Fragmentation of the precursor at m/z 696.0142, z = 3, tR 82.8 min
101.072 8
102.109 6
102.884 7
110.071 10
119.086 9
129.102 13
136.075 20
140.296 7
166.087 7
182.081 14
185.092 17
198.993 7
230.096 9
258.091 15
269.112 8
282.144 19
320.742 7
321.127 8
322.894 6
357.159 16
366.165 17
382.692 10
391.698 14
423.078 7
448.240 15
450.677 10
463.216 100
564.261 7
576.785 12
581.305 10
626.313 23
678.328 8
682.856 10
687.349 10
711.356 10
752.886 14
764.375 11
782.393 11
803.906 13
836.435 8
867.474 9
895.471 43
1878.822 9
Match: SHRGATATLPC[Carbamidomethyl]VLGTTPPSY
Chance of being right: 99%
PTMs: carbamidomethylation on C11 | Monoisotopic mass: 2085.0313 Da | Explained intensity: 75% | Bond coverage: 11 of 19 | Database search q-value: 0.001 | Organism: Homo sapiens | Measured neutral mass: 2085.021 Da | Peptide ends: one end was not made by the enzyme
Explained peaks: 182.081 [y1], 269.112 [y2], 366.165 [y3], 463.216 [y4], 564.261 [y5], 782.393 [b8], 391.698 [b8^2], 895.471 [b9], 448.240 [b9^2], 576.785 [b11^2], 626.313 [b12^2], 682.856 [b13^2], 711.356 [b14^2], 764.375 [b8-H2O], 382.692 [b8-H2O^2], 752.886 [b15-H2O^2], 803.906 [b16-NH3^2], 867.474 [a9], 185.092 [PS internal], 230.096 [PC[Carbamidomethyl]-CO internal], 258.091 [PC[Carbamidomethyl] internal], 282.144 [PPS internal], 357.159 [PC[Carbamidomethyl]V internal], 110.071 [imm H], 136.075 [imm Y]

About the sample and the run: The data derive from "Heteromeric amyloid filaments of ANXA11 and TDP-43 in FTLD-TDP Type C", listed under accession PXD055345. Source species: Homo sapiens. The sample: material: prefrontal cortex, sarkosyl-insoluble filament extract; clinical group: FTLD-TDP type C; extract: sarkosyl-insoluble, chymotrypsin digest; fraction: 5. Peptides were generated by digestion with chymotrypsin. Instrument used: Q Exactive Plus. Fragmentation used: HCD.